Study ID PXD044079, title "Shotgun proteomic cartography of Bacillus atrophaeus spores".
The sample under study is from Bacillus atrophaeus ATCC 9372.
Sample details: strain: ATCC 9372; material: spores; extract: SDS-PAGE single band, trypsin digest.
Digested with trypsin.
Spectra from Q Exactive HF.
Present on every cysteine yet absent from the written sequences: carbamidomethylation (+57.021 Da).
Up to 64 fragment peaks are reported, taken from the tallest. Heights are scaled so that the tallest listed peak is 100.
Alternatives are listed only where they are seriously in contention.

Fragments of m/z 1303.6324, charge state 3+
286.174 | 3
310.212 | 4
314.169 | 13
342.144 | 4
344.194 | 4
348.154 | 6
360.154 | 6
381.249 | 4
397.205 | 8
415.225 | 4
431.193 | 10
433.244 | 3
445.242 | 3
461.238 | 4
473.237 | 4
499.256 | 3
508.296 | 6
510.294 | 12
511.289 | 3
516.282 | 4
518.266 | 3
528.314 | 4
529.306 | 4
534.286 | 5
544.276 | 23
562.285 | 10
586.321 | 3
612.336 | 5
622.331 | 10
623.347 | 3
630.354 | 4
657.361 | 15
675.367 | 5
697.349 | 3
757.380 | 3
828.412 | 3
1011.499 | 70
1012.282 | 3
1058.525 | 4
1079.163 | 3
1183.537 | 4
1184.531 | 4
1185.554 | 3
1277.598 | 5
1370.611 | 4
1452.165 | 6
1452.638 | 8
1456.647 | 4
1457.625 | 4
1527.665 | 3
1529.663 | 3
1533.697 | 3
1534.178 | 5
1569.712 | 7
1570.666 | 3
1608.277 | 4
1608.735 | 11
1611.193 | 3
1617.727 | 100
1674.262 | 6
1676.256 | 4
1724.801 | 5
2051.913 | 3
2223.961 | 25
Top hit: LAEFTIPAYSYVSVVELSNYLASGEGDPYENPHVR with a sodium ion in place of a proton (+21.982 Da); the site is not settled [tentative, 40%] or something unlisted [tentative, 60%]
Precursor neutral mass: 3907.875 Da
Peak labels:
mz,ion
1617.727,y29(2+)
1011.499,y8
544.276,b5-H2O
657.361,b6-H2O
314.169,b3
1608.735,y29-H2O(2+)
622.331,y5
562.285,b5
508.296,y4
348.154,internal-AEF
1452.165,y26(2+)
1674.262,y30(2+)
1724.801,y31(2+)
675.367,b6
534.286,a5
1277.598,y23(2+)
1184.531,y21(2+)
461.238,b4
1183.537,y10
1456.647,y13
1527.665,y14
445.242,internal-IPAY
1533.697,y27(2+)
286.174,a3
433.244,a4